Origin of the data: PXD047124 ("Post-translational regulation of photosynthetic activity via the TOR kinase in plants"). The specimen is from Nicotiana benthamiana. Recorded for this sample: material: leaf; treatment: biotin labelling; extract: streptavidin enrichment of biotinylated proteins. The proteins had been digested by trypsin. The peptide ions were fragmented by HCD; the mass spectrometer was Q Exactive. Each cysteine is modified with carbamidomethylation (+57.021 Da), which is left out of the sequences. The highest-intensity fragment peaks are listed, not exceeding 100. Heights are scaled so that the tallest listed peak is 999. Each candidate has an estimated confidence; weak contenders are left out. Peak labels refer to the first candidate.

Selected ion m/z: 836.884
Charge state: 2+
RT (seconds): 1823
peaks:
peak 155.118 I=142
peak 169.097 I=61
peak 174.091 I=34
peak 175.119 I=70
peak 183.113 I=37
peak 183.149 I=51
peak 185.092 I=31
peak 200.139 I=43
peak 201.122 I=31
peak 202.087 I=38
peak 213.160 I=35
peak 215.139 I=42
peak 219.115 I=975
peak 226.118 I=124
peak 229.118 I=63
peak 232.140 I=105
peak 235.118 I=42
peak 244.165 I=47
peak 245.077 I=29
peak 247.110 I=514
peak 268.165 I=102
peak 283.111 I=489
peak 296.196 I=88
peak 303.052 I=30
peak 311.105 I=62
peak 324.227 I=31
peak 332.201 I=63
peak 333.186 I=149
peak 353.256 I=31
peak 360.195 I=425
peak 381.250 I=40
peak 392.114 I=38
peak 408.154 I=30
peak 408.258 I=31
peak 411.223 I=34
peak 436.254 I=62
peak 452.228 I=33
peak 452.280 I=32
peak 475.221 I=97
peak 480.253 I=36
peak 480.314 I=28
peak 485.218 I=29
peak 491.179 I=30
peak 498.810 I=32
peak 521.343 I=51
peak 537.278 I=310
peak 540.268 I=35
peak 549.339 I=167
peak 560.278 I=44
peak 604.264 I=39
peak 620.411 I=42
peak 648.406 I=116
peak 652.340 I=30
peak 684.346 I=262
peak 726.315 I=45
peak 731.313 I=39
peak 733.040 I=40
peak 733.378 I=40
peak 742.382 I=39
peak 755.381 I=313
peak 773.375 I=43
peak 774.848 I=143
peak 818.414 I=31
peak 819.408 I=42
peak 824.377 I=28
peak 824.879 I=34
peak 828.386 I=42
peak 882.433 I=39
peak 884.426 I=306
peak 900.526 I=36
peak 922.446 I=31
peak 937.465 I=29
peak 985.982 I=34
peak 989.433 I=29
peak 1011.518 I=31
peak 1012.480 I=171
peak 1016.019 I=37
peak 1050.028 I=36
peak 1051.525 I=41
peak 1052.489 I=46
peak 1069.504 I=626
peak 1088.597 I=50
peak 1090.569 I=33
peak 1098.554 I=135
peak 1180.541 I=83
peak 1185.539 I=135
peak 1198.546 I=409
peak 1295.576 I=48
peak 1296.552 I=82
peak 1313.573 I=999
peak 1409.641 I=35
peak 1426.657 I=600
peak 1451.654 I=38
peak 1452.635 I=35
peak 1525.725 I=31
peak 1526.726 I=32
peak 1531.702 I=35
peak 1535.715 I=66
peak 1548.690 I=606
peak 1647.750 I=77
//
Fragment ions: 175.119 y1, 232.140 y2, 333.186 y3, 480.253 y4, 537.278 y5, 684.346 y6, 755.381 y7, 884.426 y8, 1012.480 y9, 1069.504 y10, 1198.546 y11, 1313.573 y12, 1426.657 y13, 1525.725 y14, 247.110 b2, 360.195 b3, 475.221 b4, 604.264 b5, 1180.541 y11-H2O, 1296.552 y12-NH3, 1409.641 y13-NH3, 183.113 b2-CH4SO, 296.196 b3-CH4SO, 411.223 b4-CH4SO, 540.268 b5-CH4SO, 219.115 a2, 332.201 a3, 201.122 internal ID-CO, 213.160 internal VI, 229.118 internal ID, 245.077 internal DE, 1526.726 y14 isotope
Peptide candidates:
#1 M[Oxidation]VIDEGQEAFGFTGR (high)
Calculated mass: 1671.7563 Da
Backbone bonds with an ion: 14 of 14
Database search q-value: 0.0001
Neutral mass: 1671.753 Da
Stretches of unproven order: none